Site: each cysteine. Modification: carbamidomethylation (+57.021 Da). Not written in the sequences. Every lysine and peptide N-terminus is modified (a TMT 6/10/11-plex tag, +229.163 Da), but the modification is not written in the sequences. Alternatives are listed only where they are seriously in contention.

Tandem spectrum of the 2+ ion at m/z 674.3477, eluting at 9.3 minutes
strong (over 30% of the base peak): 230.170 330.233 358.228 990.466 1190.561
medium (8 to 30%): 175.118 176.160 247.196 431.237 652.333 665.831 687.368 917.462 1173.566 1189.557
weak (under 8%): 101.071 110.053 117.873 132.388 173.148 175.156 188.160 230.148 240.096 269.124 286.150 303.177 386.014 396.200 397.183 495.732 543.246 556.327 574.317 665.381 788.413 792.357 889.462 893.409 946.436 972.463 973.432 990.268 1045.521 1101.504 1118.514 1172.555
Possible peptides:
#1 QPTMTEQQR (99%)
Mods: only the fixed ones | Formula: C52[13C]4H95N16[15N]O19S | Share of listed intensity explained: 72% | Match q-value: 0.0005 | Species: Gallus gallus | Precursor neutral mass: 1346.681 Da | Order taken from the database: none
Identified fragments:
mz,ion
101.071,Imm-Q
175.118,y1
230.170,cleaved tag
286.150,y2-NH3
303.177,y2
330.233,a1
358.228,b1
431.237,y3
495.732,y8²⁺
543.246,y4-NH3
556.327,b3
665.831,parent-NH3²⁺
687.368,b4
788.413,b5
792.357,y6
889.462,a6
893.409,y7
917.462,b6
972.463,y8-H2O
973.432,y8-NH3
990.466,y8
1045.521,b7
1173.566,b8

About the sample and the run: Origin (species): Gallus gallus. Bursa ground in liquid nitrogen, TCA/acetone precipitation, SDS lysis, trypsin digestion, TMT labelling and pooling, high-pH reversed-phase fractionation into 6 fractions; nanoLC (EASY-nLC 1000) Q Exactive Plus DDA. Proteins were subjected to digestion with trypsin. Precursors were fragmented using HCD; instrument: Q Exactive Plus.